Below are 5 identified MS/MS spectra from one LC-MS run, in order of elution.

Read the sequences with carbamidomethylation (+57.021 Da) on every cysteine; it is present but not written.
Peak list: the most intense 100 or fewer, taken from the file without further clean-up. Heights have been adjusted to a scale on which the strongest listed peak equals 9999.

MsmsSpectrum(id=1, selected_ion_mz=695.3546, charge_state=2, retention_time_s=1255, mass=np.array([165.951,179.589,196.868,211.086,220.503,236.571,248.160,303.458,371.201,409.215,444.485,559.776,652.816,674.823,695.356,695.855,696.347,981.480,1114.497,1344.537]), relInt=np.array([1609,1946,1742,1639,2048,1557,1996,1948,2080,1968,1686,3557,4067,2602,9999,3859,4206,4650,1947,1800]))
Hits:
1. TGIHPESYKETK [very likely, 90%]
Labelled peaks: y2 (248.160) | b4 (409.215) | y9²⁺ (559.776) | p²⁺ (695.356) | p²⁺ isotope (695.855) | y8 (981.480)

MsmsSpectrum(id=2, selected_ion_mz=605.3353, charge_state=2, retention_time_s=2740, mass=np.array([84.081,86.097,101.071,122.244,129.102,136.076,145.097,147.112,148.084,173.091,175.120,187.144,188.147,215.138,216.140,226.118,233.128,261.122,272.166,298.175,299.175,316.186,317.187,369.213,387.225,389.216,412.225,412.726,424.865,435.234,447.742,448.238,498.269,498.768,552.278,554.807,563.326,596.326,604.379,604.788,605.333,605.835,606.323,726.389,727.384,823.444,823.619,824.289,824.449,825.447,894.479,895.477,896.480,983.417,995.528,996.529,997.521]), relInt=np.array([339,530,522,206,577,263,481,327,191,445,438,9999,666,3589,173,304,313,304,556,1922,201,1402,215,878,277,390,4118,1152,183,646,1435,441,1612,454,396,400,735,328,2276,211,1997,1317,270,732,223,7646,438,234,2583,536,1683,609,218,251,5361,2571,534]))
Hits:
1. TITAPYKYPR [near certain, 99%]
Labelled peaks: imm K-NH3 (84.081) | imm L/I (86.097) | imm Y (136.076) | int. TA-CO (145.097) | int. TA (173.091) | y1 (175.120) | a2 (187.144) | a2 isotope (188.147) | b2 (215.138) | b2 isotope (216.140) | int. PY-CO (233.128) | int. PY (261.122) | y2 (272.166) | b3-H2O (298.175) | b3 (316.186) | b3 isotope (317.187) | b4-H2O (369.213) | b4 (387.225) | int. PYK (389.216) | y6²⁺ (412.225) | y6²⁺ isotope (412.726) | y3 (435.234) | y7²⁺ (447.742) | y8²⁺ (498.269) | y8²⁺ isotope (498.768) | int. PYKY (552.278) | y9²⁺ (554.807) | y4 (563.326) | p-H2O²⁺ (596.326) | p²⁺ (605.333) | p²⁺ isotope (605.835) | y5 (726.389) | y6 (823.444) | y6 isotope (824.449) | y6 2nd isotope (825.447) | y7 (894.479) | y7 isotope (895.477) | y7 2nd isotope (896.480) | y8 (995.528) | y8 isotope (996.529)

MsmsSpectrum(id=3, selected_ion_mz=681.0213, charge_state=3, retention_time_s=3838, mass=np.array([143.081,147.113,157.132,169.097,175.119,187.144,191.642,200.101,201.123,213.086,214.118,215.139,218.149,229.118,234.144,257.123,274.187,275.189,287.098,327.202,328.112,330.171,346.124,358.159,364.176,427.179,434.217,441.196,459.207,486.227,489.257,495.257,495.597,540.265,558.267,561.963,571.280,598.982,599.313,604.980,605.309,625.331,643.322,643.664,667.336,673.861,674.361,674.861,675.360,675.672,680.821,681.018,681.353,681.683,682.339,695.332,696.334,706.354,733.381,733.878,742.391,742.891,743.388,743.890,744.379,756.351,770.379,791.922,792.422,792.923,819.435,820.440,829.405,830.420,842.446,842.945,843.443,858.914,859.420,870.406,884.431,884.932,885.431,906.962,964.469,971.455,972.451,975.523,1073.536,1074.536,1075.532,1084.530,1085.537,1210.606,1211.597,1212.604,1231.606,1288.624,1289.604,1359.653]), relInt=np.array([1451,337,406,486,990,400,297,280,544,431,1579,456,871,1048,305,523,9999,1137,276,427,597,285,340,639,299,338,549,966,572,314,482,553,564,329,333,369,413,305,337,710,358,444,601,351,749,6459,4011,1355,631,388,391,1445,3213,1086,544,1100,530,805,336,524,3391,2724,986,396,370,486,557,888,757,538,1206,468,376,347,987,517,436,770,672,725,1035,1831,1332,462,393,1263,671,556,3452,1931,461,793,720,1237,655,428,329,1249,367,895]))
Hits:
1. LDETVHPFATTINRGDVR [near certain, 99%]
Labelled peaks: y1 (175.119) | int. TI-CO (187.144) | a2 (201.123) | int. TI (215.139) | b2 (229.118) | y2 (274.187) | y2 isotope (275.189) | int. DET-H2O (328.112) | a3 (330.171) | int. DET (346.124) | b3 (358.159) | b4-H2O (441.196) | b4 (459.207) | b5-H2O (540.265) | b5 (558.267) | y15³⁺ (561.963) | y16³⁺ (604.980) | y11²⁺ (625.331) | y17³⁺ (643.322) | a6 (667.336) | y12²⁺ (673.861) | y12²⁺ isotope (674.361) | y12²⁺ 2nd isotope (674.861) | y12²⁺ 3rd isotope (675.360) | p³⁺ (681.018) | p³⁺ isotope (681.353) | p³⁺ 2nd isotope (681.683) | b6 (695.332) | b6 isotope (696.334) | y13-H2O²⁺ (733.381) | y13-NH3²⁺ (733.878) | y13²⁺ (742.391) | y13²⁺ isotope (742.891) | y13²⁺ 2nd isotope (743.388) | y13²⁺ 3rd isotope (743.890) | y14²⁺ (791.922) | y14²⁺ isotope (792.422) | y14²⁺ 2nd isotope (792.923) | y15²⁺ (842.446) | y15²⁺ isotope (842.945) | y15²⁺ 2nd isotope (843.443) | b16²⁺ (884.431) | b16²⁺ isotope (884.932) | b16²⁺ 2nd isotope (885.431) | y16²⁺ (906.962) | y17²⁺ (964.469)
Likely interfering peptide: AAALTGAQAGFLTNGQHTDAK, charge 3, m/z 681.68; its peaks: b2 (143.081) | y1 (147.113) | b3 (214.118) | y2 (218.149) | b4 (327.202) | y5 (571.280) | y8 (870.406) | y9 (971.455) | y10 (1084.530) | y11 (1231.606) | y12 (1288.624) | y13 (1359.653)

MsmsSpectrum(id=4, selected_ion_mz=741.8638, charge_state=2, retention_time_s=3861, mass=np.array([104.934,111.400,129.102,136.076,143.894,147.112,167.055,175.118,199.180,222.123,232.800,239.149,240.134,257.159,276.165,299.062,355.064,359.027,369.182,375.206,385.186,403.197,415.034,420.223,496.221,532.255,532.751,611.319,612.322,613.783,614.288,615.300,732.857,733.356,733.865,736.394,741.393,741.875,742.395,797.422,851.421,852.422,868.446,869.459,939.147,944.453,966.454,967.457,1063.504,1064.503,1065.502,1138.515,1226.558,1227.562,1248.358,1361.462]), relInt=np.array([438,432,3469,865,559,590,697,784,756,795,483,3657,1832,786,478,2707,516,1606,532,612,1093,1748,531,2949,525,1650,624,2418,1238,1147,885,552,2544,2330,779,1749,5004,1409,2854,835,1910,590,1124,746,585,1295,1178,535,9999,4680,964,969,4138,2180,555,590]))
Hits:
1. QKYPDDAELFTR [near certain, 99%]
Labelled peaks: imm Y (136.076) | y1 (175.118) | b2-H2O (239.149) | b2-NH3 (240.134) | b2 (257.159) | y2 (276.165) | b3-NH3 (403.197) | b3 (420.223) | y9²⁺ (532.255) | y10²⁺ (613.783) | y10²⁺ isotope (614.288) | p-H2O²⁺ (732.857) | p-H2O²⁺ isotope (733.356) | y6 (736.394) | y7 (851.421) | y7 isotope (852.422) | y8 (966.454) | y8 isotope (967.457) | y9 (1063.504) | y9 isotope (1064.503) | y9 2nd isotope (1065.502) | y10 (1226.558) | y10 isotope (1227.562)

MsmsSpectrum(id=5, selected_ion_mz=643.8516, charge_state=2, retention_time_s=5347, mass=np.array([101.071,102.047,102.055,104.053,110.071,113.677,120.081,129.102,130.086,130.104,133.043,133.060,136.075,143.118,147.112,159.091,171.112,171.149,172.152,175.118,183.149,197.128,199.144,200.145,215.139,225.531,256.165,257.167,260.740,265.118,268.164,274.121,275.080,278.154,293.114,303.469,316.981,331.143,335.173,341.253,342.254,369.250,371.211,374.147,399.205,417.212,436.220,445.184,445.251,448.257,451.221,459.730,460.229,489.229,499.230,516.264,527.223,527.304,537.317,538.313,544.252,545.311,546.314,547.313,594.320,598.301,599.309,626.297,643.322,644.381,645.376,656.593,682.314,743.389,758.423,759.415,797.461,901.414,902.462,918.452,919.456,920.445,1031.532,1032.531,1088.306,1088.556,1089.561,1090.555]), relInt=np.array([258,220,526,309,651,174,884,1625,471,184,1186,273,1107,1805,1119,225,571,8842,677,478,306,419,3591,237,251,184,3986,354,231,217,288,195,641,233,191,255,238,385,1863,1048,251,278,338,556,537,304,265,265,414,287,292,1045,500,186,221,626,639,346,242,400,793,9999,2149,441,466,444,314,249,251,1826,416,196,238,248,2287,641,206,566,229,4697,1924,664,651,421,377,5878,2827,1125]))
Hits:
1. VVGLCNVPIGMK [near certain, 99%]
Labelled peaks: imm M (104.053) | y1-H2O (129.102) | y1-NH3 (130.086) | y1-H2O isotope (130.104) | imm C(cam) (133.043) | int. GL-CO (143.118) | y1 (147.112) | int. GL (171.112) | a2 (171.149) | a2 isotope (172.152) | int. VP (197.128) | b2 (199.144) | b2 isotope (200.145) | b3 (256.165) | b3 isotope (257.167) | int. PIG (268.164) | int. LC (274.121) | int. CN (275.080) | y2 (278.154) | int. GLC (331.143) | y3 (335.173) | a4 (341.253) | a4 isotope (342.254) | b4 (369.250) | int. CNV (374.147) | int. PIGM (399.205) | int. GLCN (445.184) | y4 (448.257) | y8-NH3²⁺ (451.221) | y8²⁺ (459.730) | y8²⁺ isotope (460.229) | y5 (545.311) | y5 isotope (546.314) | y5 2nd isotope (547.313) | y11²⁺ (594.320) | b6-NH3 (626.297) | y7 (758.423) | y8 (918.452) | y8 isotope (919.456) | y9 (1031.532) | y9 isotope (1032.531) | y10 (1088.556) | y10 isotope (1089.561) | y10 2nd isotope (1090.555)

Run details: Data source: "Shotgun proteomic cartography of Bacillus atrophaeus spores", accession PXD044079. The specimen is from Bacillus atrophaeus ATCC 9372. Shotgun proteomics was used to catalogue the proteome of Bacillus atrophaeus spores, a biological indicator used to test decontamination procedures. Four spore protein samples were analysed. For digestion, trypsin was used. MS used: Q Exactive HF.